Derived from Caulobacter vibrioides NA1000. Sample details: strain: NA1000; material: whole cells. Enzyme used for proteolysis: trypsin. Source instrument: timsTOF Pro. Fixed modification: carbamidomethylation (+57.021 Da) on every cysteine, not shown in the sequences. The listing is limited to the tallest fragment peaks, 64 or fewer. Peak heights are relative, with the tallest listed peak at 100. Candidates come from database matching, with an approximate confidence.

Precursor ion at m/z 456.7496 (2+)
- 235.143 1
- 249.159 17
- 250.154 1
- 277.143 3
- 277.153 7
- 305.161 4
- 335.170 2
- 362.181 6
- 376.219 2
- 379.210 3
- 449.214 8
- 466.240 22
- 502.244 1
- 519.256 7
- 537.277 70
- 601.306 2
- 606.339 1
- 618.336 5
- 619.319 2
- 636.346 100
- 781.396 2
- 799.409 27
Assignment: LYVASGFR [0.99]
Modifications: none; Elemental formula: C43H65N11O11; Mass error: -2.0 ppm; Share of listed intensity explained: 94%; Cleavages seen: 5 of 7; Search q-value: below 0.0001; Protein: Beta-barrel assembly machine (BAM) protein BamB (bamB, A0A0H3C8T6); Residues: 193-200; Protein's organism: Caulobacter vibrioides
Fragment assignments:
379.210	y3
466.240	y4
537.277	y5
636.346	y6
799.409	y7
277.153	b2
376.219	b3
305.161	y2-17
362.181	y3-17
449.214	y4-17
618.336	y6-18
619.319	y6-17
781.396	y7-18
249.159	a2